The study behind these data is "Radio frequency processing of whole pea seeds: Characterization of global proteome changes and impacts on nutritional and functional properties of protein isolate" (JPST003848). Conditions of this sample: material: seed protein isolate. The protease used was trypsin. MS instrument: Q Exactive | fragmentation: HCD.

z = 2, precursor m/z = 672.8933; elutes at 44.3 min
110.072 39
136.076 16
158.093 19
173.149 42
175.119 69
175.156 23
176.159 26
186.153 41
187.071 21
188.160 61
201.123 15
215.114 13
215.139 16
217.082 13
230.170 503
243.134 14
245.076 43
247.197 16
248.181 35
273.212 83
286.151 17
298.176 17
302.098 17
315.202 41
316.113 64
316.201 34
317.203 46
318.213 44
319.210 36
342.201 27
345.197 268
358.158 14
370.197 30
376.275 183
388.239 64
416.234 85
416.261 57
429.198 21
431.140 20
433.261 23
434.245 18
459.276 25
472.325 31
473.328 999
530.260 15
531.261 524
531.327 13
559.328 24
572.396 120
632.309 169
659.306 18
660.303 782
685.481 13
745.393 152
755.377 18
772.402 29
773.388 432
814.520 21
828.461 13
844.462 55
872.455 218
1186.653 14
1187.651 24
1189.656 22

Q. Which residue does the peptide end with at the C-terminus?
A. Lysine, i.e. K.

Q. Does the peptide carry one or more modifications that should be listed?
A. Reportable modification: yes; a TMT 6/10/11-plex tag on the N-terminus and a TMT 6/10/11-plex tag on K8.

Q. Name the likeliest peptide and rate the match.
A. [TMT6plex]-DADEIVPK[TMT6plex] - 99%

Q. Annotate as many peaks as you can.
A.
| m/z | ion |
|---|---|
| 187.071 | internal AD |
| 215.139 | internal EI-28 |
| 217.082 | internal DE-28 |
| 230.170 | intact tag |
| 243.134 | internal EI |
| 245.076 | internal DE |
| 316.113 | internal ADE |
| 317.203 | a1 |
| 342.201 | internal EIV |
| 345.197 | b1 |
| 358.158 | internal DEI |
| 376.275 | y1 |
| 388.239 | a2 |
| 416.234 | b2 |
| 429.198 | internal ADEI |
| 473.328 | y2 |
| 531.261 | b3 |
| 572.396 | y3 |
| 632.309 | a4 |
| 660.303 | b4 |
| 685.481 | y4 |
| 745.393 | a5 |
| 755.377 | b5-18 |
| 773.388 | b5 |
| 814.520 | y5 |
| 844.462 | a6 |
| 872.455 | b6 |

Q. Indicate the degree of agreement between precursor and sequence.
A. Theoretical m/z = 672.8924, thus error = +1.4 ppm.

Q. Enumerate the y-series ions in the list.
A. y1, y2, y3, y4 and y5.

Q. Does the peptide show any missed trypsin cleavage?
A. Zero.